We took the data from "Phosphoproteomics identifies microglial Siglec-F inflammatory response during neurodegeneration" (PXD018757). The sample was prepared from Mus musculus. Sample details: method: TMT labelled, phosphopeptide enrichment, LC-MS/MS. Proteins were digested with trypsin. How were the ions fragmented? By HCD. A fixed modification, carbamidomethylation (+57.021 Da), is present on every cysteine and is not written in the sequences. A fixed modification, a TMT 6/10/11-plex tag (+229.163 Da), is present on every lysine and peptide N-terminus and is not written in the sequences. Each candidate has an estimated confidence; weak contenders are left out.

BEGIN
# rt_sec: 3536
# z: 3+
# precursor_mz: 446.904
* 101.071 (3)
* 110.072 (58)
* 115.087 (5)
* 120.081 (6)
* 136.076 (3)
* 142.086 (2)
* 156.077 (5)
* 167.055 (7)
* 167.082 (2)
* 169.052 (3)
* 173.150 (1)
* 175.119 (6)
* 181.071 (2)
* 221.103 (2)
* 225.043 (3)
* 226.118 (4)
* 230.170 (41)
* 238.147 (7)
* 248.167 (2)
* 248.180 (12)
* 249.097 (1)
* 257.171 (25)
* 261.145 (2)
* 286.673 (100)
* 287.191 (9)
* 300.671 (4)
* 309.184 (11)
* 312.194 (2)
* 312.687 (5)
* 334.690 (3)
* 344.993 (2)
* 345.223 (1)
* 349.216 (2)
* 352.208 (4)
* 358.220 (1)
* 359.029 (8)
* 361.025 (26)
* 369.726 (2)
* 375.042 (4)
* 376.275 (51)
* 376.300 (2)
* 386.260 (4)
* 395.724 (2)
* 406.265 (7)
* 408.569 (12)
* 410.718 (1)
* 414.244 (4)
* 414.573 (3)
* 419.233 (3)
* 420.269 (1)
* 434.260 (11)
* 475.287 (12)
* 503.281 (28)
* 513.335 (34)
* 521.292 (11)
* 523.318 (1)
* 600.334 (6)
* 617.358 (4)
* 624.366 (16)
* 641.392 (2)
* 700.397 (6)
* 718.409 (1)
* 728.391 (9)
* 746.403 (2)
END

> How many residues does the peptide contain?
Residues: 7.

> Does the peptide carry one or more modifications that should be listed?
Yes; phosphorylation on S3.

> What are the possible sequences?
GFS(ph)PQHK
Probability: 0.99

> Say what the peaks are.
y1+ at 376.275; y2+ at 513.335; y2++ at 257.171; y3+ at 641.392; y4++ at 369.726; b1+ at 287.191; b2+ at 434.260; y3-NH3+ at 624.366; y3-NH3++ at 312.687; b3-H3PO4+ at 503.281; b4-H3PO4+ at 600.334; b5-H3PO4+ at 728.391; a2+ at 406.265; parent-H3PO4+++ at 414.244; internal PQ at 226.118; imm. Q at 101.071; imm. H at 110.072; imm. F at 120.081; whole tag at 230.170

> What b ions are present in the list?
b1 and b2.

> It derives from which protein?
Protein phosphatase 3 catalytic subunit alpha (Ppp3ca, P63328), residues 460 to 466.

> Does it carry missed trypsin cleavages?
Zero missed sites.

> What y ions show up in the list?
y1, y2, y3 and y4.